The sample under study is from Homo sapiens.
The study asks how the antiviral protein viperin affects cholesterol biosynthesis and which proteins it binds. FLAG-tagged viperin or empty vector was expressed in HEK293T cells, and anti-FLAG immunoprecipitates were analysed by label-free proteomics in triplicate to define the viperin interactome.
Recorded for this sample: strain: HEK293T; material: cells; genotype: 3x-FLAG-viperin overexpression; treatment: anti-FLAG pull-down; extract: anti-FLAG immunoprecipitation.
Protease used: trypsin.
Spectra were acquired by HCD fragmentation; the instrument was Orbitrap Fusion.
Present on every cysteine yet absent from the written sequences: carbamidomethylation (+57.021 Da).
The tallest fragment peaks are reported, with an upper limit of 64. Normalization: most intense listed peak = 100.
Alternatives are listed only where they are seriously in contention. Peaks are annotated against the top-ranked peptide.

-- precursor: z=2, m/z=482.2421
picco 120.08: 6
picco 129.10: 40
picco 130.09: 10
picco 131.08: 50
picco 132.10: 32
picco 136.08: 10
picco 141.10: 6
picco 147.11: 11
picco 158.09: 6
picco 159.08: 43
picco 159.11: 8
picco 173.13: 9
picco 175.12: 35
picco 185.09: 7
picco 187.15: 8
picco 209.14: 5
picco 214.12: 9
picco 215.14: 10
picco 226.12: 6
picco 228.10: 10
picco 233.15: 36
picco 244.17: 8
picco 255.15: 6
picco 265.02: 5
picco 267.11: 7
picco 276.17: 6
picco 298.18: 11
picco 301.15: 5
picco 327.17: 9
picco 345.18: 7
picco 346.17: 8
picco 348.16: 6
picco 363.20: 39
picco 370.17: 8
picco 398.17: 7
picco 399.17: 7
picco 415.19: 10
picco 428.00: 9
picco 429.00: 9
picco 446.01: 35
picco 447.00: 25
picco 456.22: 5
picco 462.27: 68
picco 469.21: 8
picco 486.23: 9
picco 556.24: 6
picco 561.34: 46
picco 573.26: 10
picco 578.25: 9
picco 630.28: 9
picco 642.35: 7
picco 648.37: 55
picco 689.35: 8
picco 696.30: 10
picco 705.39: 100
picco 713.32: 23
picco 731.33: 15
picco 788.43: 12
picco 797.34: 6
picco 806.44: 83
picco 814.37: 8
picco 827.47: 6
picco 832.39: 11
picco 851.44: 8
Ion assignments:
233.15 → y2
132.10 → y1
713.32 → b8-H2O
731.33 → b8
832.39 → b9
215.14 → y2-H2O
415.19 → b4
573.26 → b6
486.23 → b5
630.28 → b7
814.37 → b9-H2O
469.21 → b5-NH3
398.17 → b4-NH3
556.24 → b6-NH3
226.12 → b2-H2O
301.15 → b3
Potential peptides:
* KDGNASGTTL, almost certain, 99%
Modifications: none; Calculated mass: 962.4669 Da; Matched intensity: 19%; Bonds covered: 7 of 9; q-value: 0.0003; Termini: one end was not made by the enzyme; Residues whose order the peaks leave open: K1-G3